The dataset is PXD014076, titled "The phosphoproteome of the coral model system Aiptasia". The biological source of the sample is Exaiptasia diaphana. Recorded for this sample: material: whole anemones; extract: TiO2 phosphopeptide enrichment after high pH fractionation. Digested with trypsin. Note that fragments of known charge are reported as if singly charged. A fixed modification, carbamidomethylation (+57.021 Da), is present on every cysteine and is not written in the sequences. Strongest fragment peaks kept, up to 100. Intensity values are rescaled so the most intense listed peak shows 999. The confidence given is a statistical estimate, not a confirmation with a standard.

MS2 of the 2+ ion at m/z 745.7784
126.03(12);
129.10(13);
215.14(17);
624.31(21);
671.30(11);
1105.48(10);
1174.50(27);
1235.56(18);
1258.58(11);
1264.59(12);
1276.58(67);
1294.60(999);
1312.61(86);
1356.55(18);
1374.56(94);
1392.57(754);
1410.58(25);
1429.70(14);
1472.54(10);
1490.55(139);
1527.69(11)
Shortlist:
1. SMS[Phospho]RTGS[Phospho]FGSTGR (prob. 0.45)
2. S[Phospho]MSRTGS[Phospho]FGSTGR (prob. 0.15)
3. SMS[Phospho]RT[Phospho]GSFGSTGR (prob. 0.15)
4. S[Phospho]MSRT[Phospho]GSFGSTGR (prob. 0.05)
5. anything else (prob. 0.20)
The doubt is over which residue is modified.
Interpreted peaks, taking the likeliest candidate: 624.31 = y6+, 1105.48 = y10+, 1174.50 = y11-H3PO4+, 1490.55 = parent+